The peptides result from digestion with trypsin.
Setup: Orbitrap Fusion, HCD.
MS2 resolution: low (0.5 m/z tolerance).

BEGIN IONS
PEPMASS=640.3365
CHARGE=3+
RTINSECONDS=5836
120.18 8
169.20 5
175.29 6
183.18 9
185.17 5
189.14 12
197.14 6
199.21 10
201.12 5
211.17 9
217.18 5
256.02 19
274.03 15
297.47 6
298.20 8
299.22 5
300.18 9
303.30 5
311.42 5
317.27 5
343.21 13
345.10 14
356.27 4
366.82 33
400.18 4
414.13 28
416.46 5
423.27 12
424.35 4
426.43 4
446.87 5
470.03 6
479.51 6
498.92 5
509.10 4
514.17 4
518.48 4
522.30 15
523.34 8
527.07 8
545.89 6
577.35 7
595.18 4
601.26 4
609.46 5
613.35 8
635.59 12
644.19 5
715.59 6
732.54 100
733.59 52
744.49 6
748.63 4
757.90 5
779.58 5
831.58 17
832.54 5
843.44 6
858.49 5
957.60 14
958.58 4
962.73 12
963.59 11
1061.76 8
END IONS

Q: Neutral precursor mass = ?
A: 1917.988 Da, the result of (m/z minus 1.00728) times 3.

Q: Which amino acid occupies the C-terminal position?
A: That is arginine (R).

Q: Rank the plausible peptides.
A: DTGAPVTSEVMVPLVFTR 0.99

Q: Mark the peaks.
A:
- 120.18: imm. F
- 175.29: y1
- 189.14: a2
- 199.21: b2-H2O
- 217.18: b2
- 274.03: b3
- 345.10: b4
- 366.82: y6^2
- 423.27: y3
- 479.51: b10^2
- 522.30: y4
- 635.59: y5
- 732.54: y6
- 733.59: y6 isotope
- 831.58: y7
- 832.54: y7 isotope
- 858.49: b9
- 957.60: b10
- 958.58: b10 isotope
- 962.73: y8
- 1061.76: y9

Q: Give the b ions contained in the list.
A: b2, b3, b4, b9 and b10.

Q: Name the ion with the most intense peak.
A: That peak, m/z 732.54, is y6: the last 6 residues (PLVFTR), charge 1+.

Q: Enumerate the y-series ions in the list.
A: y1, y3, y4, y5, y6, y7, y8 and y9.